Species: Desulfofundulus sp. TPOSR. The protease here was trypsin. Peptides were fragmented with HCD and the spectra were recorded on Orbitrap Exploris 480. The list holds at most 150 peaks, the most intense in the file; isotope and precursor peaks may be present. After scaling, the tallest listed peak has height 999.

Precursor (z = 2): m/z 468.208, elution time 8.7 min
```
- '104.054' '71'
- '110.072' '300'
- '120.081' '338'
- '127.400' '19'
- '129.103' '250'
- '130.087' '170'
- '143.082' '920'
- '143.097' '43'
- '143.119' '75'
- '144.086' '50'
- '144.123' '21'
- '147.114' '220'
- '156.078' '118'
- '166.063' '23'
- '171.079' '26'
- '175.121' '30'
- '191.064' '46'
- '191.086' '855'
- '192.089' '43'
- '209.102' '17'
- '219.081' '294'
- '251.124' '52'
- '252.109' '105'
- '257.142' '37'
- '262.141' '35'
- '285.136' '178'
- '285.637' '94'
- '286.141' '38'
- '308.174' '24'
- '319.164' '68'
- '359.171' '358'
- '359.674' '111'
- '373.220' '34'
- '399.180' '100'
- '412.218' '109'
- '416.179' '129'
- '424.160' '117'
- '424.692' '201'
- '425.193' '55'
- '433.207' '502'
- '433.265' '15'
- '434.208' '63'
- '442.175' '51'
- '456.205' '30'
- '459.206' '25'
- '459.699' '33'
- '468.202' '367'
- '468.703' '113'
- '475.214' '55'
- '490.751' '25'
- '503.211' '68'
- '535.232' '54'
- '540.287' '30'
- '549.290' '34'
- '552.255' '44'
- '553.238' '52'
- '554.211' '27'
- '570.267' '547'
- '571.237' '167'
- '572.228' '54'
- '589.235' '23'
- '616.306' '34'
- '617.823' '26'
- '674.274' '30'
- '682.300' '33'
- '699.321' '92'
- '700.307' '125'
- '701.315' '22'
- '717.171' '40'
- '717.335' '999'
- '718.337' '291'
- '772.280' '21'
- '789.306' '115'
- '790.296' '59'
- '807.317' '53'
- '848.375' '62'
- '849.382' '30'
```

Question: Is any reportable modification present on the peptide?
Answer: None to report.

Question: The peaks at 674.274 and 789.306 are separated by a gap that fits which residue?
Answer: The residue mass of aspartate (D) is 115.027, which matches the gap of 115.032.

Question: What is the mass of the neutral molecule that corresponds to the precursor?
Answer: Computed: 934.401 Da. Method: (m/z − 1.00728) × 2.

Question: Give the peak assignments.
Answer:
147.114,y1
262.141,y2
319.164,y3
433.207,y4
570.267,y5
717.335,y6
359.171,y6^2
848.375,y7
424.692,y7^2
219.081,b2
503.211,b4
252.109,b4^2
674.274,b6
789.306,b7
129.103,y1-H2O
130.087,y1-NH3
416.179,y4-NH3
552.255,y5-H2O
553.238,y5-NH3
699.321,y6-H2O
700.307,y6-NH3
772.280,b7-NH3
191.086,a2
475.214,a4
459.206,parent-H2O^2
459.699,parent-NH3^2
257.142,internal FH-CO
285.136,internal FH
399.180,internal FHN
424.160,internal HNGD
456.205,internal FHNG
104.054,Imm-M
110.072,Imm-H
120.081,Imm-F
192.089,a2 M+1
286.141,internal FH M+1
359.674,y6^2 M+1
425.193,y7^2 M+1
434.208,y4 M+1
701.315,y6-NH3 M+1
718.337,y6 M+1
849.382,y7 M+1

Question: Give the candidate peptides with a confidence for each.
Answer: SMFHNGDK
Chance of being right: 0.99

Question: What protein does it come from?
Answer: Tetrahydromethanopterin S-methyltransferase subunit H (GFC01_17395, A0A6N7IV54, Desulfofundulus thermobenzoicus), residues 32 to 39; number of other genes with the same peptide: 1.

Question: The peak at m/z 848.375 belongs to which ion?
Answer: m/z 848.375 is assigned as y7, that is, the last 7 residues (MFHNGDK), charge 1+.

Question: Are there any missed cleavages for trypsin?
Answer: No.